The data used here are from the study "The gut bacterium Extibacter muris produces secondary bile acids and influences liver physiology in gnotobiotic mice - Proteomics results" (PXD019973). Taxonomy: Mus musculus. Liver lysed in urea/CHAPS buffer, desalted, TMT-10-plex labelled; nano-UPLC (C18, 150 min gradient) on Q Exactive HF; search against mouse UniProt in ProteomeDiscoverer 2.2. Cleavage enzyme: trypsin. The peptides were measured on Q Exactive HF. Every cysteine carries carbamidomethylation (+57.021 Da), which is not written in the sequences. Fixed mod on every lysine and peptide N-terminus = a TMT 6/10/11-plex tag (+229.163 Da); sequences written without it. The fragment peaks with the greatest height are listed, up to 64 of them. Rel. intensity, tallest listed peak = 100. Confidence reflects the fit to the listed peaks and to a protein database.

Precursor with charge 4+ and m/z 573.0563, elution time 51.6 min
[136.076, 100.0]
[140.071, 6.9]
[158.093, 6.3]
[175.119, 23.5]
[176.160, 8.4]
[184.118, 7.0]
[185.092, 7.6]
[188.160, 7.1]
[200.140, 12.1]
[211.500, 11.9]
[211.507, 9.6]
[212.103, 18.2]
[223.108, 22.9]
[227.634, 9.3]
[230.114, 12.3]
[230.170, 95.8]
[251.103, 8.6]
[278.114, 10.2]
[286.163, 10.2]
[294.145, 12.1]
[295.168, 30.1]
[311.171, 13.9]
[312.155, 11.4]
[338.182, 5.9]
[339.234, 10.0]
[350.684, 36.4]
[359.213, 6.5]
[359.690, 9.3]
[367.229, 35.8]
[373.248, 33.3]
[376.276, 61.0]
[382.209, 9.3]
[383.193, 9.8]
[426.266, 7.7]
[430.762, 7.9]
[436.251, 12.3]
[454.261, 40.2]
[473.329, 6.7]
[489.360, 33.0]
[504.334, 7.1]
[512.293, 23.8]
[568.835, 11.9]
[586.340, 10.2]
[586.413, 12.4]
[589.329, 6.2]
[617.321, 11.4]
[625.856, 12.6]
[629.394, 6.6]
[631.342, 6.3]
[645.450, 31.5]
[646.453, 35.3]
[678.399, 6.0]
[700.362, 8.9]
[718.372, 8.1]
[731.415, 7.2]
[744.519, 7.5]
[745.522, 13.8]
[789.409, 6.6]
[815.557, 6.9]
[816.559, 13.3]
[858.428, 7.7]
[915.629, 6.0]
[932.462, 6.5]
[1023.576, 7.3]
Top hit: HSYTASYNIYDVNKR [99%]
Modifications: only the fixed ones
Molecular formula: C97[13C]8H159N25[15N]2O30
Calculated mass: 2288.1955 Da
Share of listed intensity explained: 55%
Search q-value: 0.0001
Measured neutral mass: 2288.196 Da
Order not shown by the fragments: S6-Y7, V12-K14
Explained peaks:
175.119,y1 +R
373.248,y4(2+) +VNK
430.762,y5(2+) +D
1023.576,y6 +Y
512.293,y6(2+)
568.835,y7(2+) +I
625.856,y8(2+) +N
367.229,b1 +H
184.118,b1(2+)
454.261,b2 +S
227.634,b2(2+)
617.321,b3 +Y
718.372,b4 +T
359.690,b4(2+)
789.409,b5 +A
158.093,y1-NH3
629.394,y3-NH3
436.251,b2-H2O
700.362,b4-H2O
350.684,b4-H2O(2+)
858.428,b6-H2O
339.234,a1
426.266,a2
589.329,a3
223.108,SY-CO internal
251.103,SY internal
278.114,YN internal
136.076,imm. Y
230.170,intact tag